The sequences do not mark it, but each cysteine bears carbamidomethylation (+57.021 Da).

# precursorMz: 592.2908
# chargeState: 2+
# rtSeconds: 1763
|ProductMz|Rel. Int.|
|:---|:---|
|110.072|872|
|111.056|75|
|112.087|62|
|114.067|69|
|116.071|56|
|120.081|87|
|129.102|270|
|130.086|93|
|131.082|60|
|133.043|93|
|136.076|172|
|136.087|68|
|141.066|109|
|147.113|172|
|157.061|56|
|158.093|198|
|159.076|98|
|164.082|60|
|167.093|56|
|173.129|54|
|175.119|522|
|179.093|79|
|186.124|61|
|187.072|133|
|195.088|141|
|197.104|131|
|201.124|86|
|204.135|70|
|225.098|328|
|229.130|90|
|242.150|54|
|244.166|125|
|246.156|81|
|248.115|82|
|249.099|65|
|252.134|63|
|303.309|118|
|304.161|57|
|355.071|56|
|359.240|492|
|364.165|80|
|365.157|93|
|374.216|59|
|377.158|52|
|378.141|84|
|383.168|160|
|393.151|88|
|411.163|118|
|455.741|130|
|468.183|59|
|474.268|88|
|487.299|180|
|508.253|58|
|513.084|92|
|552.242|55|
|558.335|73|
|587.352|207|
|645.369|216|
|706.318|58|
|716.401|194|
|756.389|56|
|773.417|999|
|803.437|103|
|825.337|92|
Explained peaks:
y(1) +R 175.119
y(2) +A 246.156
y(3) +L 359.240
y(4) +D 474.268
y(5) +L 587.352
y(6) +E 716.401
y(7) +G 773.417
y(8)++ +H 455.741
b(2) +AD 187.072
b(4) +SH 411.163
b(5) +G 468.183
b(8) +ELD 825.337
y(1)-NH3 158.093
y(2)-NH3 229.130
y(7)-NH3 756.389
b(4)-H2O 393.151
a(2) 159.076
a(4) 383.168
int. HG-CO 167.093
int. HG 195.088
int. SH-CO 197.104
int. SH 225.098
imm H 110.072
imm R-NH3 112.087
Candidate peptides:
  ADSHGELDLAR: 0.99
Mods: none
Molecular formula: C48H78N16O19
Calculated monoisotopic mass: 1182.5629 Da
Error: +3.5 ppm
Matched intensity: 60%
Cleavages seen: 9 of 10
Neutral mass: 1182.567 Da
Residues the ladder does not order: A1-D2

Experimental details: Taxonomy: Mus musculus. AT2 cells isolated, proteins extracted by MPLEx, reduced, alkylated, trypsin digested, C18 desalted; nanoLC (70 cm C18) on Q Exactive HF-X, data-dependent HCD, label-free. Conditions of this sample: strain: C57BL/6J; material: isolated lung alveolar type 2 cells; genotype: Sftpc I73T knock-in (I73T/CreERT). Digestion enzyme: trypsin. Tandem mass spectra were obtained by HCD.